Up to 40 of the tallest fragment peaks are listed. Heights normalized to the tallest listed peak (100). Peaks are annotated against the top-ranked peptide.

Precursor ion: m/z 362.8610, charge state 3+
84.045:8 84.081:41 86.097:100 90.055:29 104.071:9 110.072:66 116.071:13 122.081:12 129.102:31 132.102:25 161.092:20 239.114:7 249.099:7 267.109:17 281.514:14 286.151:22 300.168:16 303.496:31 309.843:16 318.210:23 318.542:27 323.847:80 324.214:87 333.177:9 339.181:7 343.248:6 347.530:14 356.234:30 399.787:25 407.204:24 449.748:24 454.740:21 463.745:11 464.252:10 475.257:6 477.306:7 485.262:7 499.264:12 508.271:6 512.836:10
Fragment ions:
90.06 y1 +A
161.09 y2 +A
475.26 y8++
267.11 b2 +HE
407.20 b6++
463.75 b7++ +L
499.26 b8++ +A
249.10 b2-H2O
454.74 b7-H2O++
239.11 a2
84.05 imm E-H2O
84.08 imm K-NH3
86.10 imm L/I
110.07 imm H
Best candidate: HEFRDKLAA [0.99]
Molecular formula: C48H75N15O14
Cleavages seen: 5 of 8
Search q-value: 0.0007
Measured neutral mass: 1085.561 Da

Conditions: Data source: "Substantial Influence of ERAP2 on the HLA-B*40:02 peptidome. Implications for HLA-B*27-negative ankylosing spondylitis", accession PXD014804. The sample was obtained from Homo sapiens. Conditions of this sample: strain: HMy2.C1R transfected with HLA-B*40:02; material: B lymphoblastoid cells; extract: HLA class I-bound peptides (W6/32 immunoaffinity, acid elution). Prep note: protease digestion skipped. Recorded with HCD fragmentation (instrument: Q Exactive).